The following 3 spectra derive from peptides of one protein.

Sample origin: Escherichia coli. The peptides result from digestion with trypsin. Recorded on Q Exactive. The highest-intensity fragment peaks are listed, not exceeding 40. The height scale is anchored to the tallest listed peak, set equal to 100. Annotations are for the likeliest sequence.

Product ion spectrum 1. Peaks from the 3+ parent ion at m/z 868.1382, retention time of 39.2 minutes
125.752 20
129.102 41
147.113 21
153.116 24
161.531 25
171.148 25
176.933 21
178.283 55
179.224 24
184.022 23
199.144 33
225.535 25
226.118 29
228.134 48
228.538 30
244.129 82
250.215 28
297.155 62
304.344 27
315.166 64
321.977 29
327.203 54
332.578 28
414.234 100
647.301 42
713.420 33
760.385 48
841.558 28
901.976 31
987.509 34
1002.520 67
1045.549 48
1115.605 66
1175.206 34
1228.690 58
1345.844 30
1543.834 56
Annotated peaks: 147.113 y1; 647.301 y5; 760.385 y6; 1002.520 y8; 1115.605 y9; 1228.690 y10; 1543.834 y13; 901.976 y16(2+); 1045.549 y19(2+); 244.129 b2; 315.166 b3; 414.234 b4; 713.420 b7; 129.102 y1-H2O; 987.509 y18-NH3(2+); 226.118 b2-H2O; 297.155 b3-H2O; 171.148 internal-VV-CO; 199.144 internal-VV; 228.134 internal-LN
Sequence: DKAVVVTSGTTSEVLLNKLNEEQK
Confidence in the match: almost certain

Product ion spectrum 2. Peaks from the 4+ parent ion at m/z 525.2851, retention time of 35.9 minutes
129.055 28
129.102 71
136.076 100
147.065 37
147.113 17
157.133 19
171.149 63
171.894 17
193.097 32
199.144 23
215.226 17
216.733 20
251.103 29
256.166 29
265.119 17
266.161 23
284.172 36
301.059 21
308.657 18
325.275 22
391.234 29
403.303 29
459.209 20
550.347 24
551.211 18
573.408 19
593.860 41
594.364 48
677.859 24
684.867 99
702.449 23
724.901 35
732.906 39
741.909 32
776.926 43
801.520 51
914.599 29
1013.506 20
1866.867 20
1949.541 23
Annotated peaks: 147.113 y1; 403.303 y3; 573.408 y5; 702.449 y6; 801.520 y7; 914.599 y8; 550.347 y10(2+); 593.860 y11(2+); 732.906 y13(2+); 199.144 b2; 256.166 b3; 129.102 y1-H2O; 171.149 a2; 136.076 imm(Y); 594.364 y11(2+) 13C
Sequence: VVGYSQDYSNAIVEAVKKK
Confidence in the match: almost certain

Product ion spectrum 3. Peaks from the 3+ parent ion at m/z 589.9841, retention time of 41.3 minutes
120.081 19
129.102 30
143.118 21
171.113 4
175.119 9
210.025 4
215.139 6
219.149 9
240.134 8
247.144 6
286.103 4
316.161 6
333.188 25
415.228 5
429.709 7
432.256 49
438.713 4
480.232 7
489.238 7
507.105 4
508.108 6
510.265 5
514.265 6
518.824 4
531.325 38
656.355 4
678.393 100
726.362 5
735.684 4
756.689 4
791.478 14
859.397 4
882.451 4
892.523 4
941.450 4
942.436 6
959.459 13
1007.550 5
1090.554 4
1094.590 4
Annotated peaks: 175.119 y1; 333.188 y3; 432.256 y4; 531.325 y5; 678.393 y6; 791.478 y7; 892.523 y8; 1007.550 y9; 1094.590 y10; 438.713 b8(2+); 489.238 b9(2+); 1090.554 b10; 316.161 y3-NH3; 415.228 y4-NH3; 240.134 b2-NH3; 120.081 b2-H2O(2+); 510.265 b5-NH3; 656.355 b6-H2O; 859.397 b8-NH3; 429.709 b8-H2O(2+); 959.459 b9-H2O; 480.232 b9-H2O(2+); 215.139 internal-TI; 219.149 internal-FV-CO; 247.144 internal-FV
Sequence: QKQAAFSDTIFVVGTR
Confidence in the match: almost certain

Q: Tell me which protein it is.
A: Glutamate/aspartate import solute-binding protein (gltI, P37902).

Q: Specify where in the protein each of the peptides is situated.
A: VVGYSQDYSNAIVEAVKKK (62-80), QKQAAFSDTIFVVGTR (121-136), DKAVVVTSGTTSEVLLNKLNEEQK (153-176).

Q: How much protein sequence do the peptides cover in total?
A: Together they cover 59 out of 302 residues (20%).